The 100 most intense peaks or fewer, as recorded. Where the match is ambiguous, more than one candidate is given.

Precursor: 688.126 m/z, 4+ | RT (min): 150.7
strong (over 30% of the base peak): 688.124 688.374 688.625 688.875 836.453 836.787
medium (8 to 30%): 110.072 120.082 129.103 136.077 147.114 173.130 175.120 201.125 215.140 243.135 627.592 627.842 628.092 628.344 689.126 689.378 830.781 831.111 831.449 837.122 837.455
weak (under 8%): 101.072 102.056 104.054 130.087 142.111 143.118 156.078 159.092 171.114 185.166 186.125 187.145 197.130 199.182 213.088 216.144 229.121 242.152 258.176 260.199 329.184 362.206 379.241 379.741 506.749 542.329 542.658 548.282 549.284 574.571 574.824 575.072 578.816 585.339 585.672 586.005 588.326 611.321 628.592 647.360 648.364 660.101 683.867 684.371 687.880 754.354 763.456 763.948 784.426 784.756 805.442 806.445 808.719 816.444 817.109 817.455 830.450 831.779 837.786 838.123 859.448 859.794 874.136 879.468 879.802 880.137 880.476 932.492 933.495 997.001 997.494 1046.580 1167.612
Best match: IEPDRAQADEVLQLREELEALRR
P(correct): 99%
Could also be: n/a
Modifications: none | Elemental formula: C116H197N37O40 | Theoretical neutral mass: 2748.4519 Da | Share of listed intensity explained: 69% | Backbone bonds with an ion: 11 of 22
Ions assigned: 101.072 is Q immonium | 102.056 is E immonium | 175.120 is y1 | 215.140 is a2 | 216.144 is a2 M+1 | 243.135 is b2 | 258.176 is y4++ | 379.241 is y6++ | 379.741 is y6++ M+1 | 542.329 is y13+++ | 585.339 is y14+++ | 585.672 is y14+++ M+1 | 586.005 is y14+++ M+2 | 611.321 is b5 | 627.592 is y21++++ | 627.842 is y21++++ M+1 | 628.092 is y21++++ M+2 | 628.344 is y21++++ M+3 | 647.360 is y16+++ | 683.867 is precursor-NH3++++ | 688.124 is precursor++++ | 688.374 is precursor++++ M+1 | 688.625 is precursor++++ M+2 | 688.875 is precursor++++ M+3 | 763.456 is y12++ | 836.453 is y21+++ | 836.787 is y21+++ M+1 | 837.122 is y21+++ M+2 | 837.455 is y21+++ M+3 | 859.448 is b15-NH3++ | 879.468 is y22+++ | 879.802 is y22+++ M+1 | 880.137 is y22+++ M+2 | 880.476 is y22+++ M+3 | 932.492 is b16++ | 997.001 is b17++ | 997.494 is b17++ M+1

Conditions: The origin of the sample is Homo sapiens. Sample details: method: Q Exactive, LC-MS/MS. Protein cleavage by trypsin. Which fragmentation method? HCD.